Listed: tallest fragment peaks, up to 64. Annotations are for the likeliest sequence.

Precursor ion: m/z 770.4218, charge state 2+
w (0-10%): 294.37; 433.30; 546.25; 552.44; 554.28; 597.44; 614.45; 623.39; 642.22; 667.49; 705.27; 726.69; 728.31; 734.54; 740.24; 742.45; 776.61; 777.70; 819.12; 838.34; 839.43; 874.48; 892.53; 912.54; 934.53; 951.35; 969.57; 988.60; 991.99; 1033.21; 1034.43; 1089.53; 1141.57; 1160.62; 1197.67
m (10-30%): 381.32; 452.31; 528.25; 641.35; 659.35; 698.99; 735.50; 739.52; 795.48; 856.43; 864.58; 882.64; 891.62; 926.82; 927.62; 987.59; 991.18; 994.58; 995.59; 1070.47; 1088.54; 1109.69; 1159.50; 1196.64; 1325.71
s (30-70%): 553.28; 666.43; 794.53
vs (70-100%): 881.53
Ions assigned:
294.37: y2
381.32: y3
452.31: y4
528.25: b5-H2O
546.25: b5
553.28: y5
554.28: y5 M+1
641.35: b6-H2O
659.35: b6
666.43: y6
667.49: y6 M+1
728.31: b7-H2O
776.61: y7-H2O
794.53: y7
795.48: y7 M+1
856.43: b8-H2O
864.58: y8-NH3
874.48: b8
881.53: y8
882.64: y8 M+1
969.57: b9-H2O
987.59: b9
988.60: b9 M+1
994.58: y9
995.59: y9 M+1
1070.47: b10-H2O
1088.54: b10
1089.53: b10 M+1
1109.69: y10
1141.57: b11-H2O
1159.50: b11
1160.62: b11 M+1
1196.64: y11
1197.67: y11 M+1
1325.71: y12
Best candidate: ITESDLSQLTASIR[+6.0201]
Confidence in the match: near certain
Other contenders: nothing close
PTMs: a heavy SILAC label on R14
Theoretical neutral mass: 1538.8247 Da
Error: +2.8 ppm
Matched intensity: 71%
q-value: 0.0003
Protein's organism: Homo sapiens
Neutral mass: 1538.829 Da
Stretches of unproven order: I1-T2, I13-R14

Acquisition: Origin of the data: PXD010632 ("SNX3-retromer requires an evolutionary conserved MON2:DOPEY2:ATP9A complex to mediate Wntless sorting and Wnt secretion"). Derived from Homo sapiens. Sample conditions: strain: RPE-1; material: cell lysate; extract: GFP nanotrap immunoprecipitation; silac channels: GFP (light), GFP-SNX3 (medium), GFP-SNX12 (heavy). For digestion, trypsin was used. The instrument in this experiment was LTQ Orbitrap Velos; ions were fragmented by CID. Fragment masses are of low resolution, good to about 0.5 m/z.